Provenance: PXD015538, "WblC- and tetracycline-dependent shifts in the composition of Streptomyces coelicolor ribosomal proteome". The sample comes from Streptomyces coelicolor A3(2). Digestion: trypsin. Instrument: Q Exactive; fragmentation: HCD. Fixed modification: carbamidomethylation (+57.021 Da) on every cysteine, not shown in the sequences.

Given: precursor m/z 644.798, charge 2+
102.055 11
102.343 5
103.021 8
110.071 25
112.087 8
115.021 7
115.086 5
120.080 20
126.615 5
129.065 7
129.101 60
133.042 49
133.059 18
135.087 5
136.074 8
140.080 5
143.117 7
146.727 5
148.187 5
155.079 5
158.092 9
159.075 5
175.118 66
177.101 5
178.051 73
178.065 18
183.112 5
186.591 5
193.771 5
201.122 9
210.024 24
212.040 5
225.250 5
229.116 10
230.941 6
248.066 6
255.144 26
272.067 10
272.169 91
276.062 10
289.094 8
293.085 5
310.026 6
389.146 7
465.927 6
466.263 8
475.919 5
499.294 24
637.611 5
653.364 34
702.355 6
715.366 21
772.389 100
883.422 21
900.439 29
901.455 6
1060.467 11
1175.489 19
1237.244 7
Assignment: IDCQGSENIPR
Reliability: 0.99
Next best: none found
Calculated monoisotopic mass: 1287.5877 Da | Share of listed intensity explained: 54% | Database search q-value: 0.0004 | Protein match: Acyltransferase (SCO1085, Q9K3R3) | Residues: 24-34 | Order not shown by the fragments: S6-E7, N8-I9
Explained peaks: 772.389 (y7) | 272.169 (y2) | 175.118 (y1) | 133.042 (imm(C(cam))) | 900.439 (y8) | 255.144 (y2-NH3) | 499.294 (y4) | 883.422 (y8-NH3) | 715.366 (y6) | 1175.489 (y10) | 1060.467 (y9) | 102.055 (imm(E)) | 276.062 (internal DC) | 229.116 (b2) | 158.092 (y1-NH3) | 201.122 (a2) | 112.087 (imm(R-NH3)) | 289.094 (internal CQ) | 389.146 (b3) | 248.066 (internal DC-CO)